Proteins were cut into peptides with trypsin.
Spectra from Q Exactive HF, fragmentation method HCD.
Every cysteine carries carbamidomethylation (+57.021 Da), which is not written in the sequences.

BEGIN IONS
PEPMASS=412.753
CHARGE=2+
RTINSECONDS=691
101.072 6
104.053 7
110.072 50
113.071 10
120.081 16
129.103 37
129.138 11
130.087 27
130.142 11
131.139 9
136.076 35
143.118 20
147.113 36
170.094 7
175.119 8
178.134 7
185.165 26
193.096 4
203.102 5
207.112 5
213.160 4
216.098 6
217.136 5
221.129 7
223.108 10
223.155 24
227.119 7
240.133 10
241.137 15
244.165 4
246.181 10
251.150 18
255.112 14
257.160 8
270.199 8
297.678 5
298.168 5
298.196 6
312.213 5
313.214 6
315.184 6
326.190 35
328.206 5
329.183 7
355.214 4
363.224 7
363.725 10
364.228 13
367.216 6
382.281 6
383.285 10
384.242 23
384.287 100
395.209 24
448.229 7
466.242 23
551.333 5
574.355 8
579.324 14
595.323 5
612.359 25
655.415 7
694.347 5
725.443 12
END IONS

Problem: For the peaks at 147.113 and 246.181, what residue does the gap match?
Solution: Measured gap 99.068 versus residue mass 99.068: a match to valine (V).

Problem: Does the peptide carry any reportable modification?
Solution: No, none to report.

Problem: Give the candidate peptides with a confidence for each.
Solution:
- HISQIVK [95%]

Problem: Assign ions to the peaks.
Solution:
147.113  y1 +K
246.181  y2 +V
244.165  y4^2+ +QI
574.355  y5 +S
251.150  b2 +HI
466.242  b4 +SQ
579.324  b5 +I
129.103  y1-H2O
130.087  y1-NH3
448.229  b4-H2O
223.155  a2
551.333  a5
329.183  int. ISQ
101.072  imm. Q
110.072  imm. H

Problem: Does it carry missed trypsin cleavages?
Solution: The peptide contains none.